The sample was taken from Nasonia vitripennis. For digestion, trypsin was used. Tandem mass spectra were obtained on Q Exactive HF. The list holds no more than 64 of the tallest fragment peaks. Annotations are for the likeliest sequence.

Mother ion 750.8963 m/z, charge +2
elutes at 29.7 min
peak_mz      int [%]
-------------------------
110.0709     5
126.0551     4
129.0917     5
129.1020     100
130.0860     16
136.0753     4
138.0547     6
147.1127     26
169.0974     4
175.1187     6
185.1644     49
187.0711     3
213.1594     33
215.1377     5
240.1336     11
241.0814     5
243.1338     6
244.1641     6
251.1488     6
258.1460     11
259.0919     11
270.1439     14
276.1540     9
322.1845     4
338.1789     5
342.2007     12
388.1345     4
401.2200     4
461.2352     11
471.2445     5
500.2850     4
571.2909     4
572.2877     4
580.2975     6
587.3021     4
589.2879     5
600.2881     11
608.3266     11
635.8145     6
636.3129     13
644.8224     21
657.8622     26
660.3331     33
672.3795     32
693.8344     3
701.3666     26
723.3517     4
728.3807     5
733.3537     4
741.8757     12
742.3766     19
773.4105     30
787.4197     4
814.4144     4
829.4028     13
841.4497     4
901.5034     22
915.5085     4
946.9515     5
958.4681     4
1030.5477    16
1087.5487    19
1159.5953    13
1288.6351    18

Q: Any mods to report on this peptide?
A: No, nothing to report.

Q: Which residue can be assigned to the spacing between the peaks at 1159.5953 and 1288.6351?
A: The spacing comes out at 129.0398. That corresponds to glutamate (E), residue mass 129.0426.

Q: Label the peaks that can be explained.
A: y1 +K 147.1127; y2 +E 276.1540; y4 +NA 461.2352; y5 +Q 589.2879; y6 +A 660.3331; y7 +L 773.4105; y8 +K 901.5034; y9 +E 1030.5477; y10 +E 1159.5953; y10(2+) 580.2975; y11 +E 1288.6351; y11(2+) 644.8224; y12(2+) +L 701.3666; b2 +VL 213.1594; b3 +E 342.2007; b4 +E 471.2445; b5 +E 600.2881; b6 +K 728.3807; y1-18 129.1020; y1-17 130.0860; y2-18 258.1460; y5-18 571.2909; y11-18(2+) 635.8145; y11-17(2+) 636.3129; a2 185.1644; a5 572.2877; precursor-17(2+) 742.3766; internal-LE-28 215.1377; internal-EE-18 241.0814; internal-LE 243.1338; internal-EE 259.0919; internal-EEE 388.1345

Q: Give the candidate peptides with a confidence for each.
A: VLEEEKLAQNAEK
ID confidence: almost certain

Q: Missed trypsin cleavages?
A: The chain stayed uncut after K6, which makes 1.

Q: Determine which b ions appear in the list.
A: b2, b3, b4, b5 and b6.

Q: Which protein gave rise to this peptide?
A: Ornithine aminotransferase (A0A7M7IW52), residues 338 to 350.